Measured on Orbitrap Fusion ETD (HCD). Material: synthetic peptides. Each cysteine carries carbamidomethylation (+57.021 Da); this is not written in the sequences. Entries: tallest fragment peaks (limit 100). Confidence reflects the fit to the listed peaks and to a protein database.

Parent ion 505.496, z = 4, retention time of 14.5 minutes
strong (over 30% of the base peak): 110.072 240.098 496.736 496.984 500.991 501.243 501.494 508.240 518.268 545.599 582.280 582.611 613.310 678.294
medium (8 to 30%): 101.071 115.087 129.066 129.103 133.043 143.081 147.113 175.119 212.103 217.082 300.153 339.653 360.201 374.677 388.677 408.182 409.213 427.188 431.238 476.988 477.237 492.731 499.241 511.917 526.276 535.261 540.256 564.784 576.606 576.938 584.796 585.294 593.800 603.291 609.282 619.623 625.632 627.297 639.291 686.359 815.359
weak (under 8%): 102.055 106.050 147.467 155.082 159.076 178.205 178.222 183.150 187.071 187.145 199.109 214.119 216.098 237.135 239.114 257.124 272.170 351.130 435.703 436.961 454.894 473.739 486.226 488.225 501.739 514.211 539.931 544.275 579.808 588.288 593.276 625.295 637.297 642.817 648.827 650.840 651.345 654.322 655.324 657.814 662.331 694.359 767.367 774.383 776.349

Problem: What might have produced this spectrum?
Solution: QQQTGNHPITVHCSAGAGR
Assignment confidence: firm

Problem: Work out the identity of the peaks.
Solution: y1 at 175.119 | y4 at 360.201 | y5 at 431.238 | y6 at 518.268 | y7 at 678.294 | y7²⁺ at 339.653 | y8 at 815.359 | y8²⁺ at 408.182 | y10²⁺ at 508.240 | y11²⁺ at 564.784 | y12²⁺ at 613.310 | y12³⁺ at 409.213 | y13³⁺ at 454.894 | y15²⁺ at 767.367 | y15³⁺ at 511.917 | y16³⁺ at 545.599 | y17³⁺ at 588.288 | b2 at 257.124 | b4 at 486.226 | b13³⁺ at 501.243 | y10-H2O²⁺ at 499.241 | b2-H2O at 239.114 | b2-NH3 at 240.098 | b6-H2O at 639.291 | b7-H2O at 776.349 | b7-H2O²⁺ at 388.677 | b10-H2O²⁺ at 544.275 | b11-H2O²⁺ at 593.800 | b12-H2O²⁺ at 662.331 | a1 at 101.071 | prec-H2O⁴⁺ at 500.991 | internal-AG at 129.066 | internal-TG at 159.076 | internal-SAG at 216.098 | internal-VH at 237.135 | imm H at 110.072 | imm C(cam) at 133.043

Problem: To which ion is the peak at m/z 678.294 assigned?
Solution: The peak at m/z 678.294 is assigned to y7, which represents the last 7 residues (CSAGAGR), charge 1+.